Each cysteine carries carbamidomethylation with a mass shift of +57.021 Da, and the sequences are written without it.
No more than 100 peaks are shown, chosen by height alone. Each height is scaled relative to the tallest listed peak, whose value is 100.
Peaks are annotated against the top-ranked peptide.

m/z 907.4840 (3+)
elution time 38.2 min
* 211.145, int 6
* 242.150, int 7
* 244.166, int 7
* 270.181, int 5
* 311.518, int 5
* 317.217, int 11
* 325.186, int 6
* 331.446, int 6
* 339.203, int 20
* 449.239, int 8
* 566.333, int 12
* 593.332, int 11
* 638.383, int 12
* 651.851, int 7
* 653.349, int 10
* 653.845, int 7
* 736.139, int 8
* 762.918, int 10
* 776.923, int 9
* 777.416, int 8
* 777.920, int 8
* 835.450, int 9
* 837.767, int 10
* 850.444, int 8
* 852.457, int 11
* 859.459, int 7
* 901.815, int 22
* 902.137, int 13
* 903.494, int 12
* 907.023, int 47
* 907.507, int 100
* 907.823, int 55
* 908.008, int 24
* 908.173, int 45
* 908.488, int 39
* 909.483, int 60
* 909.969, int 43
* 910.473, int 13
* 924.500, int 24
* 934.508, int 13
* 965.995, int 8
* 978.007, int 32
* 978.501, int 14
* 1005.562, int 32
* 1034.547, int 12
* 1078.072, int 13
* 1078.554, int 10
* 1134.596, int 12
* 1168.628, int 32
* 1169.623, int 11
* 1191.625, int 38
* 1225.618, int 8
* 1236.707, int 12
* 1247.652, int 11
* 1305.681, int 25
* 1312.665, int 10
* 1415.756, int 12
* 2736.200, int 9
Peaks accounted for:
mz,ion
211.15,b2+
242.15,internal LQ
317.22,y3+
339.20,b3+
566.33,b5+
593.33,y5+
651.85,b13++
653.35,b6+
776.92,b15++
835.45,y7+
901.82,parent-NH3+++
903.49,b8+
909.48,y17++
934.51,y8+
978.01,y18++
978.50,y18++ isotope
1005.56,y9+
1034.55,y19++
1078.07,y20++
1134.60,y21++
1168.63,y10+
1169.62,y10+ isotope
1191.63,y22++
1305.68,y11+
1415.76,b14+
Proposed sequence: PLQNLSLHPGSSALHYAVELFEGLK (99%)
Modified residues: none | Chemical formula: C125H194N32O36 | Monoisotopic mass: 2719.4334 Da | Precursor mass error: -1.2 ppm | Cleavages seen: 15 of 24 | Observed mass: 2719.430 Da

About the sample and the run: Derived from Homo sapiens. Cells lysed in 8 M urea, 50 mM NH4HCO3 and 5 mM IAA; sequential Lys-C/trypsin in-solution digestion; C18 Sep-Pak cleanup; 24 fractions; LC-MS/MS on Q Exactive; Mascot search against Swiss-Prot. Sample details: run type: fraction series; strain: Hep3B; material: cells; health: hepatocellular carcinoma; method: Q Exactive, data-dependent LC-MS/MS; fraction: fraction 21. Precursor fragmentation: HCD.